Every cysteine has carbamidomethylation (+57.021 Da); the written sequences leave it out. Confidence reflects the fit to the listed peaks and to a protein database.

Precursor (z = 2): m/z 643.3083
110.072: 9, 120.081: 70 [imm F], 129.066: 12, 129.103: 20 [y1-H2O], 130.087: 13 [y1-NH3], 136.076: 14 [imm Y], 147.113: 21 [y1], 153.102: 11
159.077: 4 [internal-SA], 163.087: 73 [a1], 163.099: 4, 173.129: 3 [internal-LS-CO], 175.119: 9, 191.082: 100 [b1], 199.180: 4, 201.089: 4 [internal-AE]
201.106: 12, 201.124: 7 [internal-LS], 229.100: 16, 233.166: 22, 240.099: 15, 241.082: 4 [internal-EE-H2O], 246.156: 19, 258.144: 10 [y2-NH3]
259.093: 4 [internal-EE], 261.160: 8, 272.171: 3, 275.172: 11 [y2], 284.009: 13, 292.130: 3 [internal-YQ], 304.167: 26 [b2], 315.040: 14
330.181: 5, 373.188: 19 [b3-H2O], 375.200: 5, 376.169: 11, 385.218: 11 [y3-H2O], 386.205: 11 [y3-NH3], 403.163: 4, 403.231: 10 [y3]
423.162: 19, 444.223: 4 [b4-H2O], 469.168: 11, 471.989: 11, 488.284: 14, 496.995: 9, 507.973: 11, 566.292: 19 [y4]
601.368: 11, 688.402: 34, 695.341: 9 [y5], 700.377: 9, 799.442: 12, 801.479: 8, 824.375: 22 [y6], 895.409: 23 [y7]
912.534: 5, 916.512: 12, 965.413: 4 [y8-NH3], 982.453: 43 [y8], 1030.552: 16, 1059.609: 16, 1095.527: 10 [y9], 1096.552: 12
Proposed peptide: [Carbamyl]-FLSAEEYQQK (near certain)
Modified residues: carbamylation on the N-terminus
Formula: C57H84N14O20
Backbone bonds with an ion: 9 of 9
Protein: N-terminal kinase-like protein (SCYL1, Q96KG9)
Stretches of unproven order: none

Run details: The sample under study is from Homo sapiens. Experimental condition: strain: HEK293T; material: cells; method: Q Exactive, data-dependent MS/MS. Proteins were subjected to digestion with trypsin. Fragmented by HCD.